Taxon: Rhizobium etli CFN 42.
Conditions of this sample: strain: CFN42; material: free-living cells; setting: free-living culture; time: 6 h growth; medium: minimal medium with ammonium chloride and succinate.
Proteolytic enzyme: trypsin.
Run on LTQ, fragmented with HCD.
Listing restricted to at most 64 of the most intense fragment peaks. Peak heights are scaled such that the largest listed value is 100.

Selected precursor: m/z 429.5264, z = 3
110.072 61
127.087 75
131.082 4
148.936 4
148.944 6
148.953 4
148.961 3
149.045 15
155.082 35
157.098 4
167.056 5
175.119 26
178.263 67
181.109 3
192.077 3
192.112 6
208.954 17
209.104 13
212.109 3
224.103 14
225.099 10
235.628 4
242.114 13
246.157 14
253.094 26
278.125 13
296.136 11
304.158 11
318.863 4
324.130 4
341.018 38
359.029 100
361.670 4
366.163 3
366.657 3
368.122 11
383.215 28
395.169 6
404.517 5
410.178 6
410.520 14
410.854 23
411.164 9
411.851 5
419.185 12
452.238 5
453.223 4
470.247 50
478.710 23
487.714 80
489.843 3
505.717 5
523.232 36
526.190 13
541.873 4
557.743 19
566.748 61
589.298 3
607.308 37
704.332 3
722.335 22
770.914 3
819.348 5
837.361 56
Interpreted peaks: 487.71 y8^2; 127.09 a2; 566.75 y10^2; 110.07 imm. H; 837.36 y7; 470.25 y4; 607.31 y5; 523.23 y9^2; 155.08 b2; 383.22 y3; 175.12 y1; 253.09 HD internal; 478.71 y8-H2O^2; 722.34 y6; 557.74 y10-H2O^2; 224.10 b3-H2O; 410.52 y11^3; 246.16 y2; 209.10 AH internal; 242.11 b3; 278.13 SAH-H2O internal; 419.19 y7^2; 368.12 HDD internal; 296.14 SAH internal; 304.16 y5^2; 225.10 HS internal; 411.16 SAHD internal; 410.18 y7-H2O^2; 192.11 y3^2; 819.35 y7-H2O; 452.24 y4-H2O; 361.67 y6^2; 324.13 AHD internal; 453.22 y4-NH3; 235.63 y4^2; 589.30 y5-H2O; 181.11 AH-CO internal
Rank 1: GPSAHDDHSHAR (0.99)
Monoisotopic mass: 1285.5548 Da
Share of listed intensity explained: 70%
Bonds covered: 11 of 11
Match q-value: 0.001
Taxon: Rhizobium etli
Termini: one end was not made by the enzyme